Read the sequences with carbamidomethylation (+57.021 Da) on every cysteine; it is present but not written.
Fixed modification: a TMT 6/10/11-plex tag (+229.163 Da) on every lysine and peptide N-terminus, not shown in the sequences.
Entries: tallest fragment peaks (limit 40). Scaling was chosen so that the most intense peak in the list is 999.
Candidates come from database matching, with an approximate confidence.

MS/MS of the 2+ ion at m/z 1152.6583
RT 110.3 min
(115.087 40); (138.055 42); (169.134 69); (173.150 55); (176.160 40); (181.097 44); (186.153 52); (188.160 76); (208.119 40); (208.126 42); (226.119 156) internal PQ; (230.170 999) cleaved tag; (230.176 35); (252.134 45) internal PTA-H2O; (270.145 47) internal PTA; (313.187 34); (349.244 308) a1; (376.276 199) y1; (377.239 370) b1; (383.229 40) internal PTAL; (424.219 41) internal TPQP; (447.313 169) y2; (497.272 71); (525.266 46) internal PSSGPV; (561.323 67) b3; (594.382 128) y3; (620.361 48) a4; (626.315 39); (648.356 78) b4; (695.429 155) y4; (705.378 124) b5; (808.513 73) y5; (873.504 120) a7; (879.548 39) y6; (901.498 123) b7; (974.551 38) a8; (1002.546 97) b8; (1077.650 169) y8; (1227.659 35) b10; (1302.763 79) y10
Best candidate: FPSSGPVTPQPTALTFAK
Estimated probability: 0.99
Competing matches: -
Modified residues: only the fixed ones | Protein match: Lipid droplet-regulating VLDL assembly factor AUP1 (AUP1, Q9Y679) | Taxon: Homo sapiens | Observed mass: 2303.302 Da | Residues whose order the peaks leave open: P2-S3, P6-V7, P9-Q10, P11-T12

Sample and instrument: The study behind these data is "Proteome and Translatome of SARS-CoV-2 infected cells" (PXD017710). Taxon: Homo sapiens. The sample: run type: fraction series; material: cells; fraction: 8. Protease: trypsin. Instrument: Q Exactive HF (fragmentation by HCD).